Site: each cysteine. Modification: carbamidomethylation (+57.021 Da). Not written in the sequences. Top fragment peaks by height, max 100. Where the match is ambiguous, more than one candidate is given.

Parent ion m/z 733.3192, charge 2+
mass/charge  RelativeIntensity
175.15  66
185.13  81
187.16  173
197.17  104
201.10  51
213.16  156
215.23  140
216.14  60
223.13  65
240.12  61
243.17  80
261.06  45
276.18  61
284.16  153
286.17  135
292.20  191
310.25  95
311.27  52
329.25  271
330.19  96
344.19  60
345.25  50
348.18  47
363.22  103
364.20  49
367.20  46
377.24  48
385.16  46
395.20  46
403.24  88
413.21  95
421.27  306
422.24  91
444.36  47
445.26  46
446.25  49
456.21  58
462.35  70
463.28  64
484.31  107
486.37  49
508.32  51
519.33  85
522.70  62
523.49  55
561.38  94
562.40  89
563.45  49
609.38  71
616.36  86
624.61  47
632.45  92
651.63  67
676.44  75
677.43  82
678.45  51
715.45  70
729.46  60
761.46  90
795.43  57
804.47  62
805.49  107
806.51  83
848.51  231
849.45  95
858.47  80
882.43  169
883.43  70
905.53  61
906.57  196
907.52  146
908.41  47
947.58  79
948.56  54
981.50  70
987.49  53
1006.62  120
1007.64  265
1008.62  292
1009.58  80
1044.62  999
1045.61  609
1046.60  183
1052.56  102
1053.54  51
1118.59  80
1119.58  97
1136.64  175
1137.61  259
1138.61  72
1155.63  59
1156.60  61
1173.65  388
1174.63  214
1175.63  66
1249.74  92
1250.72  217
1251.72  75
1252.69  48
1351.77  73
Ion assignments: 175.15 y1 +R; 329.25 y3 +PG; 444.36 y4 +D; 616.36 y6 +TA; 729.46 y7 +L; 858.47 y8 +E; 987.49 y9 +E; 1118.59 y10 +M; 348.18 b3 +MSE; 1137.61 b10; 201.10 b2-H2O; 1119.58 b10-H2O; 1138.61 b10 isotope
Interpretation: MSEMEELTADPGR (confidence 0.90)
Modifications: none; Molecular formula: C58H96N16O24S2; Theoretical neutral mass: 1464.6225 Da; Share of listed intensity explained: 11%; Bond coverage: 8 of 12; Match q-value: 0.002; Observed mass: 1464.624 Da; Cleavage: one end was not made by the enzyme

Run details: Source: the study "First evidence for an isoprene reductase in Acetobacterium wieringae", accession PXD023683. Conditions of this sample: organism: enrichment culture (Acetobacterium wieringae and Comamonas sp.); material: cells; medium: H2/bicarbonate minimal medium; treatment: isoprene; time: 10 days. Digested with trypsin. MS/MS on Orbitrap Fusion Lumos, fragmentation by HCD. Fragment tolerance: 0.5 m/z.